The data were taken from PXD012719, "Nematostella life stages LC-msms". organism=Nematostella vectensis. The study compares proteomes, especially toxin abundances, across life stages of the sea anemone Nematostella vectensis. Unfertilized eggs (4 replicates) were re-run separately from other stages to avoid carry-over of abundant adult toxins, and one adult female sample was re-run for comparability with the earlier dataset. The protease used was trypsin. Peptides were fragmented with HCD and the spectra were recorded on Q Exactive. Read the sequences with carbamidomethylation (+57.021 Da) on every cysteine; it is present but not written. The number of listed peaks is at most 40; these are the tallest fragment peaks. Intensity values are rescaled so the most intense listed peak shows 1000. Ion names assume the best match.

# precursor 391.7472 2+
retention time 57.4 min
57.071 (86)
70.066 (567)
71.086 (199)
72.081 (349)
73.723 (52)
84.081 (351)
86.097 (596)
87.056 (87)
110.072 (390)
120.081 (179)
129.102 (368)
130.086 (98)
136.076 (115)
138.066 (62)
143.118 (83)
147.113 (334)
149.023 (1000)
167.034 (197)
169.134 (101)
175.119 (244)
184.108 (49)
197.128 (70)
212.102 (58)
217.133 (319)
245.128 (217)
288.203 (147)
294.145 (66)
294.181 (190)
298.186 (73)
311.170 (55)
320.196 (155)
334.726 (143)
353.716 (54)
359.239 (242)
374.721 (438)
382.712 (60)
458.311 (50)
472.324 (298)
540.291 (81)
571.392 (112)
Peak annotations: 86.097 = immonium L/I, 70.066 = immonium P, 72.081 = immonium V, 472.324 = y4, 175.119 = y1, 359.239 = y3, 288.203 = y2, 334.726 = y6²⁺, 571.392 = y5, 87.056 = a1, 294.145 = b3-NH3, 212.102 = b2, 311.170 = b3, 184.108 = a2
Candidates:
#1 NPVLAIR, 0.99
PTMs: none
Precursor error: -1.5 ppm
Share of listed intensity explained: 36%
Bonds covered: 6 of 6
Protein's organism: Nematostella vectensis